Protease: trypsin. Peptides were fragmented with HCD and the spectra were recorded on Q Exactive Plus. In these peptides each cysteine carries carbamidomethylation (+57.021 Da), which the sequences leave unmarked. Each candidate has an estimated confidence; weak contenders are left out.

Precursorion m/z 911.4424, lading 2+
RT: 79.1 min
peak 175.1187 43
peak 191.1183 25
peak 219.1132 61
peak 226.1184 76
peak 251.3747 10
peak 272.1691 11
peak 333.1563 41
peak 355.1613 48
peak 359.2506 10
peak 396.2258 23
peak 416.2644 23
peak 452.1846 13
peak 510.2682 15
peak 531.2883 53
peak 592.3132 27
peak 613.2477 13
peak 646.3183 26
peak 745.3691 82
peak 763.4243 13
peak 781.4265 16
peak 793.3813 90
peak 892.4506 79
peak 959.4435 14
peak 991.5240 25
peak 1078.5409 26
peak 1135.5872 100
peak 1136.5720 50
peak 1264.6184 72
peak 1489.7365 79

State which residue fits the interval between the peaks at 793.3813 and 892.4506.
Between the peaks lies a gap of 99.0693, matching valine (V), for which the residue mass is 99.0684.

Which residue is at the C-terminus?
Arginine, R.

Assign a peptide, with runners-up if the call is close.
FANPQEGSVVFDDQIR
Confidence: confident, 99%

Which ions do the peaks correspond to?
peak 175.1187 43 y(1)
peak 191.1183 25 a(2)
peak 219.1132 61 b(2)
peak 226.1184 76 PQ internal
peak 251.3747 10 none
peak 272.1691 11 none
peak 333.1563 41 b(3)
peak 355.1613 48 PQE internal
peak 359.2506 10 none
peak 396.2258 23 none
peak 416.2644 23 y(3)
peak 452.1846 13 none
peak 510.2682 15 none
peak 531.2883 53 y(4)
peak 592.3132 27 none
peak 613.2477 13 none
peak 646.3183 26 y(5)
peak 745.3691 82 y(13)^2+
peak 763.4243 13 none
peak 781.4265 16 none
peak 793.3813 90 y(6)
peak 892.4506 79 y(7)
peak 959.4435 14 none
peak 991.5240 25 y(8)
peak 1078.5409 26 y(9)
peak 1135.5872 100 y(10)
peak 1136.5720 50 none
peak 1264.6184 72 y(11)
peak 1489.7365 79 y(13)

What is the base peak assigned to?
Identity of m/z 1135.5872: y(10) - the last 10 residues (GSVVFDDQIR), charge 1+.

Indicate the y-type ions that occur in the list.
y1, y3, y4, y5, y6, y7, y8, y9, y10, y11 and y13.

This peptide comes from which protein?
Glutamate--tRNA ligase (gltX, Q8XBN2), residues 142 to 157.